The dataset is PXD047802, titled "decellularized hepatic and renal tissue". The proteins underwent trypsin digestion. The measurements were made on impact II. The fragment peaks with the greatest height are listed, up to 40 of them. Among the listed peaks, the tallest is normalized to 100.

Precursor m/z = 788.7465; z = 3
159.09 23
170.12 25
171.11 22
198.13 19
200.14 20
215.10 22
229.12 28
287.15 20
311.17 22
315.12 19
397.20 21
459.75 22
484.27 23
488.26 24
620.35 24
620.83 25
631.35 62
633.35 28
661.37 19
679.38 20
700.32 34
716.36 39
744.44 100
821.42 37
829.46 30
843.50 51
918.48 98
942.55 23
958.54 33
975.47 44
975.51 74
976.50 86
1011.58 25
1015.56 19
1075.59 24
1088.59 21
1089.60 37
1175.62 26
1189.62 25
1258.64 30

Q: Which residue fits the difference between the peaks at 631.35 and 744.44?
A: Delta = 113.09; match: leucine or isoleucine (L/I) (residue mass 113.08).

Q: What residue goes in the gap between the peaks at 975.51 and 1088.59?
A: Between the peaks lies a gap of 113.08, matching leucine or isoleucine (L/I), for which the residue mass is 113.08.

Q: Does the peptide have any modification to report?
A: No modifications to list.

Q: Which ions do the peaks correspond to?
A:
- 171.11: LG internal
- 215.10: VD internal
- 229.12: DI internal
- 459.75: y8++
- 488.26: y9++
- 620.35: y5
- 631.35: b5
- 744.44: b6
- 821.42: y7
- 843.50: b7
- 918.48: y8
- 958.54: b8
- 975.51: y9
- 1015.56: b9
- 1088.59: y10
- 1175.62: y11
- 1189.62: b11
- 1258.64: b12-H2O

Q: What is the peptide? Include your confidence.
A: RDIVFLVDGSSSLGPSNFNAIR
Confidence in the match: 99%
Next best: nothing close

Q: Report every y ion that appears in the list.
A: y5, y7, y8, y9, y10 and y11.

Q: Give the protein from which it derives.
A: Collagen alpha-3(VI) chain (Col6a3, E9PWQ3), residues 443 to 464.

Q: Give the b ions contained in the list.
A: b5, b6, b7, b8, b9 and b11.